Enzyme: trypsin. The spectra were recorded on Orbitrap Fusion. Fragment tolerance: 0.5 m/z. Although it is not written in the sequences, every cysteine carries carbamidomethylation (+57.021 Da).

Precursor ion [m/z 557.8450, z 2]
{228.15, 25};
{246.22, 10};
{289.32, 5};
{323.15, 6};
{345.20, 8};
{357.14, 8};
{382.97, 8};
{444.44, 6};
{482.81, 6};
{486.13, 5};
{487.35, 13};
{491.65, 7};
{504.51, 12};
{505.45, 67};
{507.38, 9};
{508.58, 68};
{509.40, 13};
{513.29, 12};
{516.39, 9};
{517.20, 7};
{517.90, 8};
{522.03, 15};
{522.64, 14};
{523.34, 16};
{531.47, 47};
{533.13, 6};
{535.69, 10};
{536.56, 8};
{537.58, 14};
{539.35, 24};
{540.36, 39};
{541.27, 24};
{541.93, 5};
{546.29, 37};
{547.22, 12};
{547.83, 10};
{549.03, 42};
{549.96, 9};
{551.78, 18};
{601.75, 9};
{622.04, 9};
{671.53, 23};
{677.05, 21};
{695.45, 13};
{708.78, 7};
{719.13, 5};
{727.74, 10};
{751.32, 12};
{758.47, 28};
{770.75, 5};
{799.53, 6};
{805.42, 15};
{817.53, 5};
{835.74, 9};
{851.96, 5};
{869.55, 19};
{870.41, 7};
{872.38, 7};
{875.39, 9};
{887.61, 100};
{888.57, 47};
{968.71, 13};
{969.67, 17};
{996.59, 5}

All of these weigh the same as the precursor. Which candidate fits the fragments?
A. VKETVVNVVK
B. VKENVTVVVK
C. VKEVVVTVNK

Option: B; peptide: VKENVTVVVK.

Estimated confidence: 0.99
Fragment annotation:
| m/z | ion |
|---|---|
| 228.15 | b2 |
| 246.22 | y2 |
| 345.20 | y3 |
| 357.14 | b3 |
| 444.44 | y4 |
| 508.58 | y9²⁺ |
| 549.03 | parent-H2O²⁺ |
| 671.53 | b6 |
| 758.47 | y7 |
| 869.55 | b8 |
| 870.41 | b8 isotope |
| 887.61 | y8 |
| 888.57 | y8 isotope |
| 968.71 | b9 |